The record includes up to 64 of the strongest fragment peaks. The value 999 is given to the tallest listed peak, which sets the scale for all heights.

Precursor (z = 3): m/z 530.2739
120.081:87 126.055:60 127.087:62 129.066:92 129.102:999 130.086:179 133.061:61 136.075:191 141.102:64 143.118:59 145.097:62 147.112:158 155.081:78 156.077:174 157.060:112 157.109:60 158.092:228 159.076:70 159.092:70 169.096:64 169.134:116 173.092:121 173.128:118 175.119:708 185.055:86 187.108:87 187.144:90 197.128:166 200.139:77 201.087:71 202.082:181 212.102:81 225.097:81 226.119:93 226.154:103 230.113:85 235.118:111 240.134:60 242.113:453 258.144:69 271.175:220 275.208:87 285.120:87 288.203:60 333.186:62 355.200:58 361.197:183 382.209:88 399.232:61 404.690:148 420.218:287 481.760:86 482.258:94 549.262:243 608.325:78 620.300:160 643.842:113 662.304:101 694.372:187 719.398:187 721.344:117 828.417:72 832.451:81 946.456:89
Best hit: SNTALRGPATAESSAR (very strong, 99%)
Chemical formula: C63H109N23O25; Bonds covered: 10 of 15; Cleavage: one end was not made by the enzyme; Stretches of unproven order: S1-N2, L5-R6, G7-A9, S14-A15
Annotated peaks:
175.119	y1
333.186	y3
420.218	y4
549.262	y5
620.300	y6
721.344	y7
946.456	y10
608.325	y12++
643.842	y13++
694.372	y14++
202.082	b2
157.109	y1-H2O
158.092	y1-NH3
185.055	b2-NH3
285.120	b3-H2O
226.119	int(GPA)

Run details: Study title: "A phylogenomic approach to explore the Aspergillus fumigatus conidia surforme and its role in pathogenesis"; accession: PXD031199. Recorded for this sample: material: conidial surface peptides (trypsin shaving); medium: potato dextrose agar. Proteins were digested with trypsin. The mass spectrometer used for acquisition was Q Exactive HF.